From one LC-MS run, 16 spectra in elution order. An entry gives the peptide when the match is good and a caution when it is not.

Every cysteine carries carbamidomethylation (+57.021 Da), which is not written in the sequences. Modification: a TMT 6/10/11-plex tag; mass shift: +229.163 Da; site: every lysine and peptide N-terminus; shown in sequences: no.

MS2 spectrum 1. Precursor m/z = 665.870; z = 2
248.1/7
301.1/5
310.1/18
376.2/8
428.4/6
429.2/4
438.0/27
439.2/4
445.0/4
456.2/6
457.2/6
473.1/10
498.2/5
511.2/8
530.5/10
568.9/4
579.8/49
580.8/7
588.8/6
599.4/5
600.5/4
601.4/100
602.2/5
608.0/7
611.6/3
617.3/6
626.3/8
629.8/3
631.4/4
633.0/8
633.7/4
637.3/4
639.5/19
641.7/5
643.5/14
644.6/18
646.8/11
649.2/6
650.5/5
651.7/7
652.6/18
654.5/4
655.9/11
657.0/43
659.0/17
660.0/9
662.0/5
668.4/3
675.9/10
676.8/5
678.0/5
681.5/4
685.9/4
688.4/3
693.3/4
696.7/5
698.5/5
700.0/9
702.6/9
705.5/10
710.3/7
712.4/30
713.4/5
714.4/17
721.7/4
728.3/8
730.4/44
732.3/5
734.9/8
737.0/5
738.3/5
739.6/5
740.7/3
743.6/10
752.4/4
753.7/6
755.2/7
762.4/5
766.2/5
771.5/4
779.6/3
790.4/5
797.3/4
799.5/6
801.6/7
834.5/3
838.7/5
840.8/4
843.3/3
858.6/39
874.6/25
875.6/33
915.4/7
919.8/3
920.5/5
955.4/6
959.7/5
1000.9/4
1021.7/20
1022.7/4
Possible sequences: unidentified
Observed mass: 1329.725 Da

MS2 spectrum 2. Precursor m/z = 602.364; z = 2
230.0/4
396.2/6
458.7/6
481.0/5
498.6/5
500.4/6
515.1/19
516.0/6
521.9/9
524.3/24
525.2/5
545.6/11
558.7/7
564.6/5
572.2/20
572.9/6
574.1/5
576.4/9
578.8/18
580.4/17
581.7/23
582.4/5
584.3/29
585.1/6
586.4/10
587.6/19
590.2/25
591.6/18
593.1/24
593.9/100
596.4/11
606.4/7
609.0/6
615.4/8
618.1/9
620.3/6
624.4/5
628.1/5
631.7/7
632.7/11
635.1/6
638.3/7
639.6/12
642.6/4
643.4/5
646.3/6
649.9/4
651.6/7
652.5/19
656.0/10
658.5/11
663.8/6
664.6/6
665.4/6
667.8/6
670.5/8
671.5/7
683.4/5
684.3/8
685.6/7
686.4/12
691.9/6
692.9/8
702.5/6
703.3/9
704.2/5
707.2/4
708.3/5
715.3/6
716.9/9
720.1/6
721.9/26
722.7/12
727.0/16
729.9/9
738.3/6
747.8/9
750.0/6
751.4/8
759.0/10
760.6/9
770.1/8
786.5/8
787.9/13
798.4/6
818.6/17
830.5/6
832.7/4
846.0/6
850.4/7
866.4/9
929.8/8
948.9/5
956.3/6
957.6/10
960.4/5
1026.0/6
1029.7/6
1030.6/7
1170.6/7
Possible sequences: no confident match
Observed mass: 1202.713 Da

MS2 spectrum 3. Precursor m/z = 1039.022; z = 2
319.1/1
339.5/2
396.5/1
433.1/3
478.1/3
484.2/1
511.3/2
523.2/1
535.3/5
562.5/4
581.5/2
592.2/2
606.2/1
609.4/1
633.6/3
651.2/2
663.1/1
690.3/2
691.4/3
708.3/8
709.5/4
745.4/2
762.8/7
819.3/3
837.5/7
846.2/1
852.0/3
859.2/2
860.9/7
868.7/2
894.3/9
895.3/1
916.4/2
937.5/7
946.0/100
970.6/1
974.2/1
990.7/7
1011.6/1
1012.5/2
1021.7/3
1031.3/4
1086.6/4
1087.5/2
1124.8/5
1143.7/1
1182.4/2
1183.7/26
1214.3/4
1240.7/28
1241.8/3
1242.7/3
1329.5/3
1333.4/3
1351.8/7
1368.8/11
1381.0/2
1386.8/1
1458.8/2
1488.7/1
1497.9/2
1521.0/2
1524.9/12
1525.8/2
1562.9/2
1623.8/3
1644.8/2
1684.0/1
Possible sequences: not identified
Observed mass: 2076.029 Da

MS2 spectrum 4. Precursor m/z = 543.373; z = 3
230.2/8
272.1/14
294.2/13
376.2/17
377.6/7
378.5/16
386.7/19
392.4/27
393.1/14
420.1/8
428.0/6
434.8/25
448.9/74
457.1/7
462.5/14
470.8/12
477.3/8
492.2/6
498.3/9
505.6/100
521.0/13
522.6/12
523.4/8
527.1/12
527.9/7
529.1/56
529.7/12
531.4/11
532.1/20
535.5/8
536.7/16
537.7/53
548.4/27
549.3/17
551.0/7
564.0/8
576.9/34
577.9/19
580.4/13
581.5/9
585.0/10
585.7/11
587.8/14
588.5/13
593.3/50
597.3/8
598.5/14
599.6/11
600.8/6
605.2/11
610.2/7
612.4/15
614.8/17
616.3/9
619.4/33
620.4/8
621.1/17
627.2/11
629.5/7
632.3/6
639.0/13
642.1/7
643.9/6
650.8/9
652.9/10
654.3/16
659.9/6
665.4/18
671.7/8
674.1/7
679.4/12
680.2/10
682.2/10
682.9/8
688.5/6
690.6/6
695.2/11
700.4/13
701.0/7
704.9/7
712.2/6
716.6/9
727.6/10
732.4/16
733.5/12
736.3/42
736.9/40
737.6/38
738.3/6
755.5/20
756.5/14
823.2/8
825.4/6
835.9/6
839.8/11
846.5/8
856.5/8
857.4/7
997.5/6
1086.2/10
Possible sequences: {"KPVIIAATK": 0.80, "another sequence or form": 0.20}
Observed mass: 1627.097 Da
Marked peaks:
376.2 → y(1)
477.3 → y(2)
548.4 → y(3)
619.4 → y(4)
732.4 → y(5)
294.2 → b(1)^2+
392.4 → b(3)^2+
448.9 → b(4)^2+
505.6 → b(5)^2+
576.9 → b(7)^2+
627.2 → b(8)^2+
531.4 → y(3)-17
755.5 → a(3)
537.7 → precursor-18^3+
620.4 → y(4) iso1

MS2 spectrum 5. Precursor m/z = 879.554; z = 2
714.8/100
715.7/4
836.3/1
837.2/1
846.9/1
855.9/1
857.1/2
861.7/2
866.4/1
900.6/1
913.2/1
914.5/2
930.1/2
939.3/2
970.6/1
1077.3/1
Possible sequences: not identified
Observed mass: 1757.093 Da

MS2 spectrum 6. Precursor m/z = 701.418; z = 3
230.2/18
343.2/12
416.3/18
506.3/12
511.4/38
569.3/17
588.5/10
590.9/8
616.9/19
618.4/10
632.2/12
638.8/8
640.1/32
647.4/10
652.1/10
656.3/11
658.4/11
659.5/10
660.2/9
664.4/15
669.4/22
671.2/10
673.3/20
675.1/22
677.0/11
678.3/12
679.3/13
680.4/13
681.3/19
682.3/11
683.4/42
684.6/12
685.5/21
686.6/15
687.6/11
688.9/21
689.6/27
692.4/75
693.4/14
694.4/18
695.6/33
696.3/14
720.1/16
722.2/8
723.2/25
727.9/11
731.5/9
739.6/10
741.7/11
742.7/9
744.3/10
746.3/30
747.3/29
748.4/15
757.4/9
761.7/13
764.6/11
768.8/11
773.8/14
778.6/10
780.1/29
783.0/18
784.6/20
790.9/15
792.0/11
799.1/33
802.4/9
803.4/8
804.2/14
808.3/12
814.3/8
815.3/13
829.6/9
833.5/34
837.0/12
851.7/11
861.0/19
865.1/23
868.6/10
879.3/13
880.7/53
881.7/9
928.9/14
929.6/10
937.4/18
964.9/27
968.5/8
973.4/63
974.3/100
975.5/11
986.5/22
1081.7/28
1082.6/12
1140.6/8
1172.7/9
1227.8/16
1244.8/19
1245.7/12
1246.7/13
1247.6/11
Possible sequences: {"LYTGKPNLVNGLQAR": 0.98}
Molecular formula: C89[13C]8H162N24[15N]2O25
Matched intensity: 23%
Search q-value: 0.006
Taxon: Homo sapiens
Observed mass: 2101.232 Da
Marked peaks:
658.4 → y(6)
757.4 → y(7)
1081.7 → y(10)
720.1 → y(11)^2+
799.1 → y(13)^2+
880.7 → y(14)^2+
343.2 → b(1)
506.3 → b(2)
664.4 → b(4)
511.4 → b(5)^2+
616.9 → b(7)^2+
673.3 → b(8)^2+
723.2 → b(9)^2+
780.1 → b(10)^2+
865.1 → b(12)^2+
964.9 → b(14)^2+
695.6 → precursor-18^3+
1082.6 → y(10) iso1

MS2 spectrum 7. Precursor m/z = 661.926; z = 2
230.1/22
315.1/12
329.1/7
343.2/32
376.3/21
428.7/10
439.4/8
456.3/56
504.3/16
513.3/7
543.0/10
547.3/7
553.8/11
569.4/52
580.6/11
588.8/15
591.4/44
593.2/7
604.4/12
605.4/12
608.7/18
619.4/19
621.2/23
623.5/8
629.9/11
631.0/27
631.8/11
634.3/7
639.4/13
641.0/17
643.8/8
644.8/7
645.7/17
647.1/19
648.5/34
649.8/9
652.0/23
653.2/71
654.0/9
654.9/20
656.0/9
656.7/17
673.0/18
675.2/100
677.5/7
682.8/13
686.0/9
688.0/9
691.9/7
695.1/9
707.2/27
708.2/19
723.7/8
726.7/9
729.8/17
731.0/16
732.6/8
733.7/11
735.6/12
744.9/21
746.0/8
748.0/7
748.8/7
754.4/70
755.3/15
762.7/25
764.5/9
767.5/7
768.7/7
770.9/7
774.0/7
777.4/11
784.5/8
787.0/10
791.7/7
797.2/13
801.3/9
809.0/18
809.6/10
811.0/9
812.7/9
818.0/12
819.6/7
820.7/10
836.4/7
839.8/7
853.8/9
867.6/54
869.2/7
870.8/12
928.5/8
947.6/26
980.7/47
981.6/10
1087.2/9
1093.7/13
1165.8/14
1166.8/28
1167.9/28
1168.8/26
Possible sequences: {"LLLYSQK": 0.85, "another sequence or form": 0.15}
Molecular formula: C57[13C]8H109N11[15N]2O15
Matched intensity: 31%
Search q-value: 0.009
Taxon: Homo sapiens
Observed mass: 1321.837 Da
Marked peaks:
376.3 → y(1)
504.3 → y(2)
591.4 → y(3)
754.4 → y(4)
867.6 → y(5)
980.7 → y(6)
343.2 → b(1)
456.3 → b(2)
569.4 → b(3)
732.6 → b(4)
819.6 → b(5)
947.6 → b(6)
653.2 → precursor-18^2+
755.3 → y(4) iso1
981.6 → y(6) iso1

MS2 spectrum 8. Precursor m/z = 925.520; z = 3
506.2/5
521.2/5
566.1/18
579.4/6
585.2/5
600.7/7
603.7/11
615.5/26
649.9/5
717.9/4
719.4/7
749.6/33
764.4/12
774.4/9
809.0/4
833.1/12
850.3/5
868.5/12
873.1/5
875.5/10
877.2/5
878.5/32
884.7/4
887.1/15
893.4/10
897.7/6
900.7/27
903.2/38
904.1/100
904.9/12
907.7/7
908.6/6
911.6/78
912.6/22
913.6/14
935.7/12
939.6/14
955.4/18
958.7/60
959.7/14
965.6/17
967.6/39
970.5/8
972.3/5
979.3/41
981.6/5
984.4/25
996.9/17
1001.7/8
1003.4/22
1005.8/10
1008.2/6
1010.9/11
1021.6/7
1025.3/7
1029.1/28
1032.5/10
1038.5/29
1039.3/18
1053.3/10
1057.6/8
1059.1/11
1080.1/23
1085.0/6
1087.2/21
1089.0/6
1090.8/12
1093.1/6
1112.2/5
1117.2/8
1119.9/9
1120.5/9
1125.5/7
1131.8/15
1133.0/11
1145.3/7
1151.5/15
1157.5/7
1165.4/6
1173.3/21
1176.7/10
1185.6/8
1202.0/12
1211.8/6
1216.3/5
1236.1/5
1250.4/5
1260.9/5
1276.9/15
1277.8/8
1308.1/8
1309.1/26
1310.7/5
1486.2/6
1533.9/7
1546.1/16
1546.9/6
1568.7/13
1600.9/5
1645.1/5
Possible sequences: unidentified
Observed mass: 2773.538 Da

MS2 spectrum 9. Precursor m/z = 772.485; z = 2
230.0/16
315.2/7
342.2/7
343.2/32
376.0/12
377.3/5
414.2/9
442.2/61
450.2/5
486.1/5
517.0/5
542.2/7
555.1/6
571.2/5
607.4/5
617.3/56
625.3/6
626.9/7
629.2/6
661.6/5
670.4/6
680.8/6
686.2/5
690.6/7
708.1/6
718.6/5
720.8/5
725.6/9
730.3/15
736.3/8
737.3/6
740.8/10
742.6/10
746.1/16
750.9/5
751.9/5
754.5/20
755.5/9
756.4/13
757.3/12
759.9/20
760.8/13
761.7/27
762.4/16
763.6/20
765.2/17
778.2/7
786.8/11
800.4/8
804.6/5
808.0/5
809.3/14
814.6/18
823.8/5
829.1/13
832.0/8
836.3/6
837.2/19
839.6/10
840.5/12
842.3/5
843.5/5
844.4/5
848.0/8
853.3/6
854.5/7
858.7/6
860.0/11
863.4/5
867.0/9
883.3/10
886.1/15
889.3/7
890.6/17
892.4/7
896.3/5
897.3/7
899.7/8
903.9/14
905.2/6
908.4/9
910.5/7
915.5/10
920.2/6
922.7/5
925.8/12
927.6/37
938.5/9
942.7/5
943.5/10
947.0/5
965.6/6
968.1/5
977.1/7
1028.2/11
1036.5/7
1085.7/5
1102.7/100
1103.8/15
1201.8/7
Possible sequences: {"LVPFQLPGSK": 0.75, "another sequence or form": 0.25}
Observed mass: 1542.955 Da
Marked peaks:
617.3 → y(4)
730.3 → y(5)
1102.7 → y(8)
1201.8 → y(9)
343.2 → b(1)
442.2 → b(2)
814.6 → b(5)
927.6 → b(6)
840.5 → y(6)-18
1085.7 → y(8)-17
910.5 → b(6)-17
315.2 → a(1)
414.2 → a(2)
763.6 → precursor-18^2+
1103.8 → y(8) iso1

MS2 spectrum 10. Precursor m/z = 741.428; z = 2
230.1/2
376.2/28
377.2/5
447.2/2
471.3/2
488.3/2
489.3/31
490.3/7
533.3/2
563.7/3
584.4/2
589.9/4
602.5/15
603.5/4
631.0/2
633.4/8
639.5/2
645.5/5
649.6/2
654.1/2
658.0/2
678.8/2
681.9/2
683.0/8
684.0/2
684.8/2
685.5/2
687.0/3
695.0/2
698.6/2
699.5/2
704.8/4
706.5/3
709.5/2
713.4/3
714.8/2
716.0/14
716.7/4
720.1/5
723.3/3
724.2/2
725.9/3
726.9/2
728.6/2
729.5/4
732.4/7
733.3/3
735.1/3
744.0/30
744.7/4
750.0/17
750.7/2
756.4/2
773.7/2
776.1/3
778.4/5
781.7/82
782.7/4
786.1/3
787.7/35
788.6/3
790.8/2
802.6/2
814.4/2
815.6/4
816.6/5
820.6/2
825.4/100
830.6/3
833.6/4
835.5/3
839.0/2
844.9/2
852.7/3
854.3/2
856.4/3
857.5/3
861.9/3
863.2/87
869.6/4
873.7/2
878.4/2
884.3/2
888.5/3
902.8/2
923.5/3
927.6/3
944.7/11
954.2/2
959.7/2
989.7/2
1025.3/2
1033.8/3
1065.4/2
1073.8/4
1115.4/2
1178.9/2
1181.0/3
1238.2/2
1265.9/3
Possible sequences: not identified
Observed mass: 1480.841 Da

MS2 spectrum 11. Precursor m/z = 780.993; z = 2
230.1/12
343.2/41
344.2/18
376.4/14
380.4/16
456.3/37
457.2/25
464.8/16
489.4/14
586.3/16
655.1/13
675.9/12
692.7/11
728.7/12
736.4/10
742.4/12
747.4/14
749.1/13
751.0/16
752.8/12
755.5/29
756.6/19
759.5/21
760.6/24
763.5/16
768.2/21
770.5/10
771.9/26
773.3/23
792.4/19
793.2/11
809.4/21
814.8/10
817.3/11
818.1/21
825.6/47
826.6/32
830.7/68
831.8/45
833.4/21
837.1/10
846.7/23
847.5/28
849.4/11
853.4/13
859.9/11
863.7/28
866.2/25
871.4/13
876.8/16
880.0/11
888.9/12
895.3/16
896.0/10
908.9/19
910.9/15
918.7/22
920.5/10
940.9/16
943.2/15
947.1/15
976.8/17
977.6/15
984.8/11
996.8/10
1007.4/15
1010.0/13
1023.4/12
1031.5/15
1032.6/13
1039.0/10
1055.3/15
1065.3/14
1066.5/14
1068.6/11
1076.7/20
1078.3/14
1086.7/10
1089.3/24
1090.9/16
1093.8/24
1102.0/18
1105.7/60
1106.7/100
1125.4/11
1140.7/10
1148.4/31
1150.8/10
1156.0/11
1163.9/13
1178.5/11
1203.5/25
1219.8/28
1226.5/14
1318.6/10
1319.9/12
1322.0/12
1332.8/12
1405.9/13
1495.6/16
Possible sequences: none found
Observed mass: 1559.971 Da

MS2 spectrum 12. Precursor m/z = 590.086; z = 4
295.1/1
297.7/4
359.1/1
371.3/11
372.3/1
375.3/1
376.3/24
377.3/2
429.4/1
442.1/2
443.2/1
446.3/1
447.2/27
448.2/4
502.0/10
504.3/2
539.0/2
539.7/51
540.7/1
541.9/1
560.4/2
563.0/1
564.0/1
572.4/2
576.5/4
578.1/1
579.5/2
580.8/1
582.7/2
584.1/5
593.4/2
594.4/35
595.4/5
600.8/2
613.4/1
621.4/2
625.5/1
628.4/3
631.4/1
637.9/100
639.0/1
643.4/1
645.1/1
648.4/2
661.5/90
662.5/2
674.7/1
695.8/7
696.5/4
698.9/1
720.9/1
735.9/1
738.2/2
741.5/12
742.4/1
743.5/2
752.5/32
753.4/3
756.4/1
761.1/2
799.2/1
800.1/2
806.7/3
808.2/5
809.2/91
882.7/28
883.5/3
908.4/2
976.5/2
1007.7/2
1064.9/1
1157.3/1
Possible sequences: no reliable match
Observed mass: 2356.315 Da

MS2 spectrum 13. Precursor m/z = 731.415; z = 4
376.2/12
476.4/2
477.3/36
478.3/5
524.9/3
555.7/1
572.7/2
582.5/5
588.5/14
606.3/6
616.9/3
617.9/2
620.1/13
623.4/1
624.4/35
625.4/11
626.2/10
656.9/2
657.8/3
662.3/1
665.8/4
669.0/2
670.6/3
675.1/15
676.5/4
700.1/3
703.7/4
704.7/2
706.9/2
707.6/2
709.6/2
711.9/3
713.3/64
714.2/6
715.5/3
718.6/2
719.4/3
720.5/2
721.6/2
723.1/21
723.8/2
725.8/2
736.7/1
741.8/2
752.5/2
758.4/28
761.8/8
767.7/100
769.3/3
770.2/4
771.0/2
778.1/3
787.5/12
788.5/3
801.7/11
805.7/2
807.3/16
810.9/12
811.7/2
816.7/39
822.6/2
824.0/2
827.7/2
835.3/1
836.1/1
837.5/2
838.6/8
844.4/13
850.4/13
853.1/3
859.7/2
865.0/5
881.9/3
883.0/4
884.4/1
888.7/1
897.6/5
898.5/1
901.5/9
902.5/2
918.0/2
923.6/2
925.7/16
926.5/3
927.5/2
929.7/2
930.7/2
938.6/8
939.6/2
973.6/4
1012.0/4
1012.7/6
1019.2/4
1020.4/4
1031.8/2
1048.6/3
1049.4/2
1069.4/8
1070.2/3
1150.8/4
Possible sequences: not identified
Observed mass: 2921.631 Da

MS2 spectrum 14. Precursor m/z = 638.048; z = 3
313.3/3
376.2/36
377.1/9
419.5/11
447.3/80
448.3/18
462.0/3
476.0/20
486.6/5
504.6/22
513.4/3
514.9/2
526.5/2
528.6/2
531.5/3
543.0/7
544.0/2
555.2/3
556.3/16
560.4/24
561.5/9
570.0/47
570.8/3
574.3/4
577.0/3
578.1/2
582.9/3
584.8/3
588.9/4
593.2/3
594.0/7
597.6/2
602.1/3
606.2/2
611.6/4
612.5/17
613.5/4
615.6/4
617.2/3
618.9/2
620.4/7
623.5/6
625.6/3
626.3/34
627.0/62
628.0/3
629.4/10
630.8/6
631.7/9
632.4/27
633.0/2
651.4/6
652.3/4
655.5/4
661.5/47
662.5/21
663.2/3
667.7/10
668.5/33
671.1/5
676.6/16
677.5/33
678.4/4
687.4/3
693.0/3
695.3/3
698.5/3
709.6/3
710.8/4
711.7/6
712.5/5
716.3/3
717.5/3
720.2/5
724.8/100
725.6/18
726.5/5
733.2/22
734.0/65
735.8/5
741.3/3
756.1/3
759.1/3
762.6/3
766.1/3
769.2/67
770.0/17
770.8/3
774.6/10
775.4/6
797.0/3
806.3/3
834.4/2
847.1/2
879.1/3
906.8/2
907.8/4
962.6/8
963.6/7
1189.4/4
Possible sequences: {"NLGHWLGMITLAK": 0.85, "another sequence or form": 0.15}
Molecular formula: C83[13C]8H148N20[15N]2O20S
Matched intensity: 46%
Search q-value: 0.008
Taxon: Homo sapiens
Observed mass: 1911.122 Da
Marked peaks:
376.2 → y(1)
447.3 → y(2)
560.4 → y(3)
661.5 → y(4)
774.6 → y(5)
962.6 → y(7)
631.7 → y(9)^2+
651.4 → b(4)
419.5 → b(5)^2+
476.0 → b(6)^2+
504.6 → b(7)^2+
570.0 → b(8)^2+
626.3 → b(9)^2+
733.2 → b(11)^2+
769.2 → b(12)^2+
632.4 → precursor-18^3+
377.1 → y(1) iso1
448.3 → y(2) iso1
561.5 → y(3) iso1
662.5 → y(4) iso1
775.4 → y(5) iso1

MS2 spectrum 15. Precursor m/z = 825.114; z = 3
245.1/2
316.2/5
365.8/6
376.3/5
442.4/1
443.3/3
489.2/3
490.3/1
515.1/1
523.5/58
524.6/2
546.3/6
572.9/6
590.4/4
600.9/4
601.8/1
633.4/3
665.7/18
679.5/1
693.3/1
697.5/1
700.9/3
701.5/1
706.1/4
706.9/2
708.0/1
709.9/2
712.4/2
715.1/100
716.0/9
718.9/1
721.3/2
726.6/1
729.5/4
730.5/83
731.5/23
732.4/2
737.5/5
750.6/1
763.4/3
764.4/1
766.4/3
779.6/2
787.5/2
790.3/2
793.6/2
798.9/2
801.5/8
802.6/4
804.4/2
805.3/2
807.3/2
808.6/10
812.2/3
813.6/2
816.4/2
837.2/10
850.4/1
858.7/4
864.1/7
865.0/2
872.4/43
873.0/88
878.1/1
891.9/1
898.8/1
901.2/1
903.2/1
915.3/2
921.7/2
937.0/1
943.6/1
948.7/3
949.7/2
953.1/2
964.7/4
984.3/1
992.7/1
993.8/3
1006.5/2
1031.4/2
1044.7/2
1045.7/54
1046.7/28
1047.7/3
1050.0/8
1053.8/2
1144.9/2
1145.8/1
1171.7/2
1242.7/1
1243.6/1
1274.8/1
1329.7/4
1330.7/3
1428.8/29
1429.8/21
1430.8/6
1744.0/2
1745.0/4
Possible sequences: unknown
Observed mass: 2472.320 Da

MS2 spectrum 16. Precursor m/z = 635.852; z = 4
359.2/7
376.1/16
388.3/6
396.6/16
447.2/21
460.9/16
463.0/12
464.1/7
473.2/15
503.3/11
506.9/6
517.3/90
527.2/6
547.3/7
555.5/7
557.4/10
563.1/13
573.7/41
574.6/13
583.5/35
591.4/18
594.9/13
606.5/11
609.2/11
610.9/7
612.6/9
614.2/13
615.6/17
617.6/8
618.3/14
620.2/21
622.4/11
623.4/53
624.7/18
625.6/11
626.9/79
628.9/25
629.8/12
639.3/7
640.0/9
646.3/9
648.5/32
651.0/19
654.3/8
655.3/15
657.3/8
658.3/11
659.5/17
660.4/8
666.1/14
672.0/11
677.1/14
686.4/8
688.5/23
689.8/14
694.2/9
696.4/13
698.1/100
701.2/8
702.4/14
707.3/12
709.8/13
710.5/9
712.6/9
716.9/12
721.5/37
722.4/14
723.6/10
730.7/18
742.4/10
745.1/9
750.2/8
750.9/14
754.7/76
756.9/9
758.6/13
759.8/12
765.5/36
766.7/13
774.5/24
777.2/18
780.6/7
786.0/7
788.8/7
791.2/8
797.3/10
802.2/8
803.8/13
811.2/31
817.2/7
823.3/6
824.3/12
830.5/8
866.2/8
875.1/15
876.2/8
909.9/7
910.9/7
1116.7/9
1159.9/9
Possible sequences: no confident match
Observed mass: 2539.379 Da

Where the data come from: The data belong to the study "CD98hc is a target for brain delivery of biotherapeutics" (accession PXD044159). The sample was obtained from Homo sapiens. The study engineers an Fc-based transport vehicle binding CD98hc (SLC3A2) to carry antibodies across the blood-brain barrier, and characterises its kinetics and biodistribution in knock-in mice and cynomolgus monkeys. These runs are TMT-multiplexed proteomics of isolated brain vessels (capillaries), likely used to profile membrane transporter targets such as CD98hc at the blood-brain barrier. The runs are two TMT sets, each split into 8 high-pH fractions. Enzyme used for proteolysis: trypsin. Fragmentation by CID; spectra measured on Orbitrap Fusion. Fragment masses are of low resolution, good to about 0.5 m/z.